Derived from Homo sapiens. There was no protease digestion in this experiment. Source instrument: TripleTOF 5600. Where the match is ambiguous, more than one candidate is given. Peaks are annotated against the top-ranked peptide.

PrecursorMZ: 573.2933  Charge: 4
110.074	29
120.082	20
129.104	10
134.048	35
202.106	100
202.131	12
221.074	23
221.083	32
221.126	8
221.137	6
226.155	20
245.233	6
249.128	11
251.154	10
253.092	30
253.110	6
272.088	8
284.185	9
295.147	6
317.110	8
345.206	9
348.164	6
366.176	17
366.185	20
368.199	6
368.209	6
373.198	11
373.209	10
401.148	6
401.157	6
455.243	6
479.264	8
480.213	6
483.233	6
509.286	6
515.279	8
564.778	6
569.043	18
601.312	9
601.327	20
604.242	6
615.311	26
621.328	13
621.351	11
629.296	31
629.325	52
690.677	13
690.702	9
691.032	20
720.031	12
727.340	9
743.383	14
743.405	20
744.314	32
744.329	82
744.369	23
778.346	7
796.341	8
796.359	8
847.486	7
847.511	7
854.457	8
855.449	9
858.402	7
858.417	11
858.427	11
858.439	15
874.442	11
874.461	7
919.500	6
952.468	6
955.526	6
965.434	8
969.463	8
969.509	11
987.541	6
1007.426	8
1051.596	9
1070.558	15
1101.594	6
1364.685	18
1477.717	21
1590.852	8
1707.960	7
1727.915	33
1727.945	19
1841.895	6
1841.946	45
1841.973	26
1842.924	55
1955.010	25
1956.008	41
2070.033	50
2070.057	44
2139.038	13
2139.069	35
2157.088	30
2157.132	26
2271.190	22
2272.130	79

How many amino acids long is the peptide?
19 amino acid residues.

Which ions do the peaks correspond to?
b6 (744.329); b15 (1842.924); internal PNRFN (629.325); b17 (2070.057); b16 (1956.008); y1 (134.048); b18-H2O (2139.069); b14 (1727.915); b18 (2157.088); Imm-H (110.074); y2 (221.074); b12 (1477.717); b17+++ iso1 (691.032); Imm-F (120.082); precursor-NH3++++ (569.043); b11 (1364.685); internal LHD (366.176); b9 (1070.558); b8 (969.509); internal PKTFF (621.351); b17+++ (690.702); b6-NH3 (727.340); b14-H2O++ (855.449); internal ILHD (479.264); b13 (1590.852); internal PNRF (515.279); y3-H2O (317.110); y7-NH3 (796.341); a4 (455.243); internal PNR (368.209); b4 (483.233); internal TFFI (509.286); b8-NH3 (952.468)

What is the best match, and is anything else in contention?
DPNRFNPKTFFILHDINSD (very high)